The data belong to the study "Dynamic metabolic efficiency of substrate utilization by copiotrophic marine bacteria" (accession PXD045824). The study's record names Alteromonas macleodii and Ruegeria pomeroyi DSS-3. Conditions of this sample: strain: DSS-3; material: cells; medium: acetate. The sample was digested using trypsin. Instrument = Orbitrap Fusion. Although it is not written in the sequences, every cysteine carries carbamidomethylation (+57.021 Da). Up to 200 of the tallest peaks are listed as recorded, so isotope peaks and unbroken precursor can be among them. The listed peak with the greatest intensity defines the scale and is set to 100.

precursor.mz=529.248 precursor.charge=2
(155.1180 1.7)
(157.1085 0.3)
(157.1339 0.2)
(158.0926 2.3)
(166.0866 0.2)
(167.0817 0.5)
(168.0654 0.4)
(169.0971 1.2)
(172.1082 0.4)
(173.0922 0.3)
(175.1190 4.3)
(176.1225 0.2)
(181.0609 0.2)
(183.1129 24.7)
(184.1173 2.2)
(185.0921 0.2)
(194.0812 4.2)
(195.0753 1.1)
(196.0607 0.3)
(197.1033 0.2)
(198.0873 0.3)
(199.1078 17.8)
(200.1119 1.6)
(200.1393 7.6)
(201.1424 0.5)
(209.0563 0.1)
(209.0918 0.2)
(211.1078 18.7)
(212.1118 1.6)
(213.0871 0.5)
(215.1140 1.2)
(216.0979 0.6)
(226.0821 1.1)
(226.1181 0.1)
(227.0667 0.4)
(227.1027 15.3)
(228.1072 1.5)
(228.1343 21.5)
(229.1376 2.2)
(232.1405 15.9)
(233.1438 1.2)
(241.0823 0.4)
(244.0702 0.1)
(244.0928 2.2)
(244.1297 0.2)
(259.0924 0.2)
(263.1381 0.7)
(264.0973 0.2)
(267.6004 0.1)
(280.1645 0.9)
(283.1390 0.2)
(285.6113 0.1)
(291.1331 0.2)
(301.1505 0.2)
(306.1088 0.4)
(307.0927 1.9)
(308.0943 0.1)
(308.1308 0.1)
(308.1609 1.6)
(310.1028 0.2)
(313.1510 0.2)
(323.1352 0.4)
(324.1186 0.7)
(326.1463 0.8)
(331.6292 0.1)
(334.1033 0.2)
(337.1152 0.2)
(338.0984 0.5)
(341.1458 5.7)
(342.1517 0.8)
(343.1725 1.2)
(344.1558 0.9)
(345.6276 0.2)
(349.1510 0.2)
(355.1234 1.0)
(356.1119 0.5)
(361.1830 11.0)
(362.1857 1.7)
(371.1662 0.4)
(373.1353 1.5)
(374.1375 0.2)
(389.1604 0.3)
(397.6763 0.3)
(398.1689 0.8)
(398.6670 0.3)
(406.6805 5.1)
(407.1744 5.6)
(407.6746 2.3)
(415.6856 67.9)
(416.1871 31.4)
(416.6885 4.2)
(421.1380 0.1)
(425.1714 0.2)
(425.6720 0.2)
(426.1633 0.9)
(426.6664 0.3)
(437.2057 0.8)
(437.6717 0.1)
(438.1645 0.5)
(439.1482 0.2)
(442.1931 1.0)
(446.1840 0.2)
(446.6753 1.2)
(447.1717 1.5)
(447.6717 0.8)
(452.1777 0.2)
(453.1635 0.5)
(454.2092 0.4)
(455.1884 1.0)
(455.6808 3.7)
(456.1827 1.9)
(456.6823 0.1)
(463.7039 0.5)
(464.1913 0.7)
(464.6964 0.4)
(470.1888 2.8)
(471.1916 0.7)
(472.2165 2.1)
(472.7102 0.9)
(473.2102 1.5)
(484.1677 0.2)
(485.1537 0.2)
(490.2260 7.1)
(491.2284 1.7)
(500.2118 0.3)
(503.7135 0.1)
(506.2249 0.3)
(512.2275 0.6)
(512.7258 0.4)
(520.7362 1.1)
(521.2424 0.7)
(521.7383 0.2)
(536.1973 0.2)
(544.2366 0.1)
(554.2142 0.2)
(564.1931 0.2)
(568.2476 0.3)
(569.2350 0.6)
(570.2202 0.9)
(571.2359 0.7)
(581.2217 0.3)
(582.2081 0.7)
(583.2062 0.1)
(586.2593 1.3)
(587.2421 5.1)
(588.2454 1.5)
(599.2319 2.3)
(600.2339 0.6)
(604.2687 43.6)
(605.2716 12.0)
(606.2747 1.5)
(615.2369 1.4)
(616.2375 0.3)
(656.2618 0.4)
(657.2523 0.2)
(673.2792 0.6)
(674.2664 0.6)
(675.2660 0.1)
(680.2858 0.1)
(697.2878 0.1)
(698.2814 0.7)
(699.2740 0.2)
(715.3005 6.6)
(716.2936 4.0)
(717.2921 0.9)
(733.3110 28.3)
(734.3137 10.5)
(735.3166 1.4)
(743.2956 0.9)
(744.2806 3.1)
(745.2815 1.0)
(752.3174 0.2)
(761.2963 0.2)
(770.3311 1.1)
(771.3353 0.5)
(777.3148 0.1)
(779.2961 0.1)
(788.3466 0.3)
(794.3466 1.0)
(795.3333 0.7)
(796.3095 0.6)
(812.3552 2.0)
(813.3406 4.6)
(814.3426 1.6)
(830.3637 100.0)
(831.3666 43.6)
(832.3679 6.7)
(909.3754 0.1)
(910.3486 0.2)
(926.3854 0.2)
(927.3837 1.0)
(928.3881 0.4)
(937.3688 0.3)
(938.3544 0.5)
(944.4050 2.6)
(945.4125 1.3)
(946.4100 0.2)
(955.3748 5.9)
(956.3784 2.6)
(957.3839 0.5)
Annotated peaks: y7 830.3637, y7²⁺ 415.6856, y7+i 831.3666, y5 604.2687, y7²⁺+i 416.1871, y6 733.3110, b2 228.1343, b2-NH3 211.1078, int PE-CO 199.1078, y2 232.1405, int PE 227.1027, y5+i 605.2716, y3 361.1830, y6+i 734.3137, a2 200.1393, y4 490.2260, y7+2i 832.3679, y6-H2O 715.3005, int NPE 341.1458, y7-NH3²⁺ 407.1744, y7-H2O²⁺ 406.6805, y5-NH3 587.2421, y7-NH3 813.3406, y1 175.1190, y7²⁺+2i 416.6885, int PENE 470.1888, y8 944.4050, y1-NH3 158.0926, int PENEE 599.2319, y7-NH3²⁺+i 407.6746, b2+i 229.1376, int EN 244.0928, y4-H2O 472.2165, y7-H2O 812.3552, y4+i 491.2284, y3+i 362.1857, int PE-CO+i 200.1119, b2-NH3+i 212.1118, y7-NH3+i 814.3426, b3-NH3 308.1609, int ENE 373.1353, y5-NH3+i 588.2454, int PE+i 228.1072, y5+2i 606.2747, y6+2i 735.3166, y8+i 945.4125, y5-H2O 586.2593, y2+i 233.1438, y2-NH3 215.1140, y3-H2O 343.1725, prec-NH3²⁺ 520.7362, int EN-H2O 226.0821, int ENE-H2O 355.1234, int NPEN 455.1884, y8-NH3 927.3837, y3-NH3 344.1558, y8²⁺ 472.7102, int NPE+i 342.1517, b4-NH3 437.2057, int PENE+i 471.1916, prec-NH3²⁺+i 521.2424, y8-NH3²⁺ 464.1913, int PENEE+i 600.2339, int EN-CO 216.0979, a2+i 201.1424, y8-H2O²⁺ 463.7039, y8-NH3+i 928.3881, y8-NH3²⁺+i 464.6964, int NPE-H2O 323.1352, int EE-H2O 241.0823, y1-H2O 157.1085, y8+2i 946.4100, int EE 259.0924, int PE-H2O 209.0918, y1+i 176.1225, int ENE+i 374.1375, b6-NH3 680.2858
Best match: LNPENEEGR (confident, 99%)
Chemical formula: C42H68N14O18
Calculated monoisotopic mass: 1056.4836 Da
Backbone bonds with an ion: 8 of 8
Protein: Phospho-2-dehydro-3-deoxyheptonate aldolase (SPO1942, Q5LS28)
Organism: Ruegeria pomeroyi
Precursor neutral mass: 1056.481 Da